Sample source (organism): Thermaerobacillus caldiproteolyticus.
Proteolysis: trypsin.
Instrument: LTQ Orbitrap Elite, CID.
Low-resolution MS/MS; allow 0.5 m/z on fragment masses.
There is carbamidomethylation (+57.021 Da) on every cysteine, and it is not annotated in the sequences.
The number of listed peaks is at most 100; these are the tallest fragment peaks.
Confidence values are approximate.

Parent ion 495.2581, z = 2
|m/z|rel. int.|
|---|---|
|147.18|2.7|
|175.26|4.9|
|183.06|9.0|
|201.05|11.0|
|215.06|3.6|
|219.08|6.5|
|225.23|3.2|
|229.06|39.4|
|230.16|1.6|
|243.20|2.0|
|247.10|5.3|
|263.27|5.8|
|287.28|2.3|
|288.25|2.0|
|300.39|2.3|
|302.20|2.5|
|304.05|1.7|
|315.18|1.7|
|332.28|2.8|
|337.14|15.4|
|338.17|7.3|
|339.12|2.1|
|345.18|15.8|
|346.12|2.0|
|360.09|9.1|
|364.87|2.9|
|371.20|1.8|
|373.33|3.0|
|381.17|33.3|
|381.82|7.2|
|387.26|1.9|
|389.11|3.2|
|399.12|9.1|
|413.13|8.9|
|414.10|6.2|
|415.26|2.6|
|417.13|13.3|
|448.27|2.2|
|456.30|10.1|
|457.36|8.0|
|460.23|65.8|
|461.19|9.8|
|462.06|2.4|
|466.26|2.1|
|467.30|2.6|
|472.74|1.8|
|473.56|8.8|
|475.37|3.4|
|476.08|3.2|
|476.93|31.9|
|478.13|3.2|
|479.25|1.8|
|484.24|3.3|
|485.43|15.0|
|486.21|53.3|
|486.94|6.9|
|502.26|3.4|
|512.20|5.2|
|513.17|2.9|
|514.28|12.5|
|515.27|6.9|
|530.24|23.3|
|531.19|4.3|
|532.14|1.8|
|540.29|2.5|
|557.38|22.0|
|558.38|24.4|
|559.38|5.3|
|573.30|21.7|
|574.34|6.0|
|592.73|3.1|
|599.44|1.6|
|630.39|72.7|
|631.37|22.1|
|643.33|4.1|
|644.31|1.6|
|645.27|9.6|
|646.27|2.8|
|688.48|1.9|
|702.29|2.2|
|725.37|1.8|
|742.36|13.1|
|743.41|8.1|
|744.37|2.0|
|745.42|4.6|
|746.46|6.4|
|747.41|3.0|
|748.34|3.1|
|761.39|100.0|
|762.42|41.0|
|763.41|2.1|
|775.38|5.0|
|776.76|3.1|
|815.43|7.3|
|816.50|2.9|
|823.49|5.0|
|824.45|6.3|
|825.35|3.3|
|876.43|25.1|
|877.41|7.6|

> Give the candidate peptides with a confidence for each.
IDMGIDGIR
ID confidence: confident, 99%

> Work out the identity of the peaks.
a2 (201.05), b2 (229.06), y3 (345.18), b3 (360.09), y7 2+ (381.17), b4-H2O (399.12), b4 (417.13), y4 (460.23), y4 isotope (461.19), precursor-H2O 2+ (486.21), a5 (502.26), b5-H2O (512.20), b5 (530.24), b5 isotope (531.19), y5 (573.30), y5 isotope (574.34), y6 (630.39), y6 isotope (631.37), b6 (645.27), b6 isotope (646.27), b7 (702.29), y7 (761.39), y7 isotope (762.42), b8 (815.43), b8 isotope (816.50), y8 (876.43), y8 isotope (877.41)

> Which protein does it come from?
Cyclomaltodextrin glucanotransferase (HNR31_000327, A0A7V9Z401), residues 246 to 254 (other genes whose proteins hold it: 1).

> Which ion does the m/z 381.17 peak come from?
The ion observed at m/z 381.17 is y7 2+. It represents the last 7 residues (MGIDGIR), charge 2+.

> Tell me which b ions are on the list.
b2, b3, b4, b5, b6, b7 and b8.